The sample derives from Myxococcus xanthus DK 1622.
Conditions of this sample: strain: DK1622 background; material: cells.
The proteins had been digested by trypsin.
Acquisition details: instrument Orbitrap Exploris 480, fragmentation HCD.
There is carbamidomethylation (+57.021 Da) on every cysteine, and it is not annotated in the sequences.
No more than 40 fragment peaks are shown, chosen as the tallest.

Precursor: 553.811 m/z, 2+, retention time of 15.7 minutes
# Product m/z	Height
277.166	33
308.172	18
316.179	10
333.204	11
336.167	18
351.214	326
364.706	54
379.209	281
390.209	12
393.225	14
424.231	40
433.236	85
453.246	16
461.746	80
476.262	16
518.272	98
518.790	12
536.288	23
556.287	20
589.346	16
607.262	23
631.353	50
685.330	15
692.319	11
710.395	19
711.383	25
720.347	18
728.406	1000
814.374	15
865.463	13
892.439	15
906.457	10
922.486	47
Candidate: ALGHPIGASGAR 90%
Elemental formula: C47H79N17O14 | Calculated monoisotopic mass: 1105.5992 Da | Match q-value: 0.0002 | Measured neutral mass: 1105.607 Da
Fragment ions: 308.172 (int. LGH), 316.179 (y7^2), 351.214 (a4), 364.706 (y8^2), 379.209 (b4), 390.209 (y4), 424.231 (y9-H2O^2), 433.236 (y9^2), 461.746 (y10^2), 476.262 (b5), 518.272 (y6), 589.346 (b6), 631.353 (y7), 710.395 (y8-H2O), 711.383 (y8-NH3), 728.406 (y8), 865.463 (y9), 922.486 (y10)